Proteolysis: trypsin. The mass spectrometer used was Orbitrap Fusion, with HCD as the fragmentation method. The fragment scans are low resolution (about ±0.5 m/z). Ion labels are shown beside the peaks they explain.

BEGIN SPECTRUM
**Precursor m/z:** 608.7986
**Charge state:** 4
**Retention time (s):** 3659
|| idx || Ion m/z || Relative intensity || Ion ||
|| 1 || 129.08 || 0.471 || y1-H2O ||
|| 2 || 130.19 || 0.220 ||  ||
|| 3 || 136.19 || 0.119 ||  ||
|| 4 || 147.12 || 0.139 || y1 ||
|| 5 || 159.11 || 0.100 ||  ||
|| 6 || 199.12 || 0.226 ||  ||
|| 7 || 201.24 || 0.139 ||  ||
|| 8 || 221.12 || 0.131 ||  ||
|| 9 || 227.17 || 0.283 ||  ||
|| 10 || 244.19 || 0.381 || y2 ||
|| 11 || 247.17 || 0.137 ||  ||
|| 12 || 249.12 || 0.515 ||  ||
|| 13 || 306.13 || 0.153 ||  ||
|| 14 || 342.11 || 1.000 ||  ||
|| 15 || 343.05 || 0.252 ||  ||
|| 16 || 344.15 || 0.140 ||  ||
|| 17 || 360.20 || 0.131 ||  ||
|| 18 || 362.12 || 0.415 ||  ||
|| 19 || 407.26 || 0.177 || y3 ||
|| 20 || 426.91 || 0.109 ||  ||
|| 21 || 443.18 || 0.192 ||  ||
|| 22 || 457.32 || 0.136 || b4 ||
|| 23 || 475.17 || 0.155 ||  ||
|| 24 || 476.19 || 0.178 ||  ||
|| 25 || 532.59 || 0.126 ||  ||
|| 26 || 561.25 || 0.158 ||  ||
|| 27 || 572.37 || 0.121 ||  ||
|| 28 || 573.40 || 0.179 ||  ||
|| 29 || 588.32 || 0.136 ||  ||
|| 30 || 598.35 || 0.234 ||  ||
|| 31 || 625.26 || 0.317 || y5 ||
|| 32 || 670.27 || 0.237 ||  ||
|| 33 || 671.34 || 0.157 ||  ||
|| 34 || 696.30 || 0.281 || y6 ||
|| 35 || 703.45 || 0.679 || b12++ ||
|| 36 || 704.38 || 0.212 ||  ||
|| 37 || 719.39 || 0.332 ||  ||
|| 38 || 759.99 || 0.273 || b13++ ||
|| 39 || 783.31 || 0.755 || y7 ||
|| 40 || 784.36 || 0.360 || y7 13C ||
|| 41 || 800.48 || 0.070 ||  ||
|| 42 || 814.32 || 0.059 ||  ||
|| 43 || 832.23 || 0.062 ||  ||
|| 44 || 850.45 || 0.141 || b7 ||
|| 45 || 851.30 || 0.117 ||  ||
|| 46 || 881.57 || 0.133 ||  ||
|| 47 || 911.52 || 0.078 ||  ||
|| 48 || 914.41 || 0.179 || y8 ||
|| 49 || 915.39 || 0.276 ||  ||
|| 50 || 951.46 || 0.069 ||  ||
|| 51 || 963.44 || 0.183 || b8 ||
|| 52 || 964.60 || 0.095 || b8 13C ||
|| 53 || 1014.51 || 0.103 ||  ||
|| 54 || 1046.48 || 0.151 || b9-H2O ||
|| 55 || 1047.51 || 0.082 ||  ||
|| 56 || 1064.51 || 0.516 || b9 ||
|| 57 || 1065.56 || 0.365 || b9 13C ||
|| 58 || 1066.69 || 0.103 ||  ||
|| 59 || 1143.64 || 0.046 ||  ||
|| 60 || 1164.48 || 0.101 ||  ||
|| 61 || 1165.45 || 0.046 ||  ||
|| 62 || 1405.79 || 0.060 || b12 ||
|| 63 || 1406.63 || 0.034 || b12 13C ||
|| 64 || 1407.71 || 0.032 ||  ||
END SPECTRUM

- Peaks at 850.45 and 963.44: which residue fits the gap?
  Taking the difference yields 112.99, in agreement with leucine or isoleucine (L/I), residue mass 113.08.

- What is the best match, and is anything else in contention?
  #1 LKSKYDDITPEDIMSAAM[+15.9949]YPK	almost certain, 99%

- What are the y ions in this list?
  y1, y2, y3, y5, y6, y7 and y8.